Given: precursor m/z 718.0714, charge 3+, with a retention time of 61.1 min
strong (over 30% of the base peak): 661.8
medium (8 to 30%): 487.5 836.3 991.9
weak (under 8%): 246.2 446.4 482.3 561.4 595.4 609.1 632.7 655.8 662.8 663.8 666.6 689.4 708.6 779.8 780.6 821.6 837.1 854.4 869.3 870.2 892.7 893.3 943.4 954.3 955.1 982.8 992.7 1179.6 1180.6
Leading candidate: GIPTLIILDKDGNIKDAEAR - 0.99
Mods: none
Elemental formula: C94H162N26O31
Calculated mass: 2151.1899 Da
Explained intensity: 84%
Bond coverage: 11 of 19
Measured neutral mass: 2151.192 Da
Stretches of unproven order: G1-I2, T4-L5, K10-D11, G12-I14, A17-E18, A19-R20
Peak assignments:
mz,ion
246.2,y2
487.5,y9^2
561.4,y5
595.4,b6
609.1,y11^2
661.8,y18^3
666.6,y12^2
689.4,y6
779.8,y14^2
836.3,y15^2
854.4,b16^2
943.4,y17^2
954.3,b18^2
982.8,y18-H2O^2
991.9,y18^2
1179.6,b11
1180.6,b11 isotope

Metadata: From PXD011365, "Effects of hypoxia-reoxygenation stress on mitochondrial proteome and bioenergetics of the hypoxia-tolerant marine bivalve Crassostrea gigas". Derived from Magallana gigas. Sample conditions: material: gill mitochondria. Enzyme: trypsin. These are CID spectra. The fragment scans are low resolution (about ±0.5 m/z).